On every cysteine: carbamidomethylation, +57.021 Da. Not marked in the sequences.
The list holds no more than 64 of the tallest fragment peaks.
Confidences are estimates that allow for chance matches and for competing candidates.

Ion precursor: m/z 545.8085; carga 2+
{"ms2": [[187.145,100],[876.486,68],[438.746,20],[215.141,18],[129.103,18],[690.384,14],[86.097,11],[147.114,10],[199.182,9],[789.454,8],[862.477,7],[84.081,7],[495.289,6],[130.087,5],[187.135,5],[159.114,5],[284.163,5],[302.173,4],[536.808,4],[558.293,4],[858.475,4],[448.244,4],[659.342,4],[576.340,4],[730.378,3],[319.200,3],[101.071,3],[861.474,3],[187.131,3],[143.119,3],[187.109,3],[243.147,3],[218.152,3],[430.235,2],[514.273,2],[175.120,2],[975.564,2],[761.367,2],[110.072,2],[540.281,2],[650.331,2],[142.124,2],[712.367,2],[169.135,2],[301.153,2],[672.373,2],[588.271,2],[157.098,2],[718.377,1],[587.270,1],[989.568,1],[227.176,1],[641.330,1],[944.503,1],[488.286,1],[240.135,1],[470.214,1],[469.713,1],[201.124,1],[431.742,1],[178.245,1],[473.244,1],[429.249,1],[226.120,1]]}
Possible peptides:
  TISVNKETAK | 99%
Elemental formula: C46H83N13O17
Precursor mass error: -0.5 ppm
Matched intensity: 80%
From protein: Large ribosomal subunit protein uL13 (rplM, A0A0H5AZI5)
Observed mass: 1089.602 Da
Matched peaks: 84.081 imm(K-NH3) | 86.097 imm(L/I) | 129.103 y(1)-H2O | 130.087 y(1)-NH3 | 147.114 y(1) | 159.114 int. SV-CO | 187.109 int. SV | 187.145 a(2) | 201.124 y(2)-NH3 | 215.141 b(2) | 218.152 y(2) | 243.147 int. NK | 284.163 b(3)-H2O | 301.153 int. SVN | 302.173 b(3) | 319.200 y(3) | 429.249 int. SVNK | 430.235 y(4)-H2O | 438.746 y(8) 2+ | 448.244 y(4) | 495.289 y(9) 2+ | 536.808 parent-H2O 2+ | 576.340 y(5) | 672.373 y(6)-H2O | 690.384 y(6) | 789.454 y(7) | 858.475 y(8)-H2O | 876.486 y(8) | 944.503 b(9) | 989.568 y(9)

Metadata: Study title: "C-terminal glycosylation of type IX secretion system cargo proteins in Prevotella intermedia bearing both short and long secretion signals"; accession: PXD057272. The sample comes from Prevotella intermedia ATCC 25611 = DSM 20706. The sample: strain: ATCC 25611; medium: brain-heart infusion and tryptic soy broth with hemin, vitamin K and cysteine; time: 24 h growth. The proteins had been digested by trypsin. The spectra were recorded on Orbitrap Fusion Lumos.